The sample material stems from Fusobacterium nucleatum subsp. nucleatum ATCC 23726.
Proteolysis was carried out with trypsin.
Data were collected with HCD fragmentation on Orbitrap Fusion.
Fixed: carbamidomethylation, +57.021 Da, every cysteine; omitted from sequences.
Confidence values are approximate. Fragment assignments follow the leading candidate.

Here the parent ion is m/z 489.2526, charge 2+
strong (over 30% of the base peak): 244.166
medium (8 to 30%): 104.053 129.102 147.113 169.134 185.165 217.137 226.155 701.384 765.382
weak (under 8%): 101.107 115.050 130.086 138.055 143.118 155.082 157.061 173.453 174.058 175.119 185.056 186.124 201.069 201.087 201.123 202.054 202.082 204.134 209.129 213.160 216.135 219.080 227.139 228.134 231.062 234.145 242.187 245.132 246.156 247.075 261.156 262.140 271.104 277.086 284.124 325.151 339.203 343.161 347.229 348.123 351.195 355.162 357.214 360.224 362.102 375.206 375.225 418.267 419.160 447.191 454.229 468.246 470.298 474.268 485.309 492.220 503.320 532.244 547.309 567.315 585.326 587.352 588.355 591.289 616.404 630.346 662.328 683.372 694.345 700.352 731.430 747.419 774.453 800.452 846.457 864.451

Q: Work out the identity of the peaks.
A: y1 at 147.11, y2 at 262.14, y3 at 375.23, y4 at 503.32, y5 at 616.40, y6 at 731.43, y7 at 846.46, b2 at 247.08, b3 at 362.10, y1-H2O at 129.10, y1-NH3 at 130.09, y3-H2O at 357.21, y4-H2O at 485.31, a2 at 219.08, immonium K at 101.11, immonium M at 104.05

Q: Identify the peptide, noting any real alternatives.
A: MDDIKLDK
Probability: 99%
Also possible: none found
Probable co-eluting peptide: SNSVINVGGK, charge 2, m/z 487.77; its peaks: b2 at 202.08, y2 at 204.13, y3 at 261.16, y4 at 360.22, y5 at 474.27, y6 at 587.35